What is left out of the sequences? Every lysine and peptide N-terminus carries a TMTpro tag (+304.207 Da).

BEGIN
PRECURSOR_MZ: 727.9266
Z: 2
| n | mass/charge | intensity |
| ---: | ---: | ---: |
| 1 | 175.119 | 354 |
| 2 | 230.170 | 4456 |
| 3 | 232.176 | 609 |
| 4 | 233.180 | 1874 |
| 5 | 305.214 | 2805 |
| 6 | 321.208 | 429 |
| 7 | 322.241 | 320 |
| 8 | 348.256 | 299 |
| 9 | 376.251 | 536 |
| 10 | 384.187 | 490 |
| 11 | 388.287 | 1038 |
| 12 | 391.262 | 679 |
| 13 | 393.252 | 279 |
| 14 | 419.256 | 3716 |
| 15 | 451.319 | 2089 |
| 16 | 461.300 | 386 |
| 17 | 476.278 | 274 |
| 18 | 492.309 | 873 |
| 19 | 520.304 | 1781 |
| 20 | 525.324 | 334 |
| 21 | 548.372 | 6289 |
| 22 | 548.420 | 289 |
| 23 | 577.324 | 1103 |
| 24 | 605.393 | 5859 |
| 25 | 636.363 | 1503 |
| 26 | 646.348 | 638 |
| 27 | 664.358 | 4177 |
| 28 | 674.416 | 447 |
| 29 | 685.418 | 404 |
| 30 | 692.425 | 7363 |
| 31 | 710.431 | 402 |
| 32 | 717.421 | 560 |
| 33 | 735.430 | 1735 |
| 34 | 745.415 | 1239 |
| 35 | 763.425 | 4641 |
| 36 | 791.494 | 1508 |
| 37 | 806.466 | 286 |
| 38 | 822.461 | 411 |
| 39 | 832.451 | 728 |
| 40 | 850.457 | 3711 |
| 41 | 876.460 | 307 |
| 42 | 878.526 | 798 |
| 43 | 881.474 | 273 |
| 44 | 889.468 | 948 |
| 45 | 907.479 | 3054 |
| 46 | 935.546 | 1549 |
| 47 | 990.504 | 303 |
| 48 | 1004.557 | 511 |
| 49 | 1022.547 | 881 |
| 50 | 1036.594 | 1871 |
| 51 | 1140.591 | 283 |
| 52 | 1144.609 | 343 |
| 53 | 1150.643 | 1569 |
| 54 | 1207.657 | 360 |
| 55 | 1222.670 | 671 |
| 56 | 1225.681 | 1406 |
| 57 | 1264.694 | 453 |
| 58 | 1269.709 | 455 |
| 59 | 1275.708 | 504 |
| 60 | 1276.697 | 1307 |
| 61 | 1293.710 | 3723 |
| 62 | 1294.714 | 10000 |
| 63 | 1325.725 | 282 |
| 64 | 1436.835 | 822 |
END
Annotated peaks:
451.319  y1 +K
548.372  y2 +P
605.393  y3 +G
692.425  y4 +S
791.494  y5 +V
878.526  y6 +S
935.546  y7 +G
1036.594  y8 +T
419.256  b1 +N
520.304  b2 +T
577.324  b3 +G
664.358  b4 +S
763.425  b5 +V
850.457  b6 +S
907.479  b7 +G
674.416  y4-H2O
646.348  b4-H2O
745.415  b5-H2O
832.451  b6-H2O
889.468  b7-H2O
391.262  a1
492.309  a2
636.363  a4
735.430  a5
822.461  a6
305.214  cleaved tag
Proposed peptides:
1. NTGSVSGPK: 99%
Theoretical neutral mass: 1453.8386 Da
Share of listed intensity explained: 62%
Bonds covered: 8 of 8
Neutral mass: 1453.839 Da
Stretches of unproven order: none

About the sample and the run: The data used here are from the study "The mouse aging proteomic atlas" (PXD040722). Sample species: Mus musculus. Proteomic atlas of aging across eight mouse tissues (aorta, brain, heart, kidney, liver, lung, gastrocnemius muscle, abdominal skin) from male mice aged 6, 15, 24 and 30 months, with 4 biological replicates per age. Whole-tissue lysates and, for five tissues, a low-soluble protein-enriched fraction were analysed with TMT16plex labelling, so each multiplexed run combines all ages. Recorded for this sample: strain: C57BL/6J; genotype: wild type; mixed in run: ages 6, 15, 24 and 30 months. Enzymatic digestion was performed using trypsin. MS used: Orbitrap Fusion Lumos.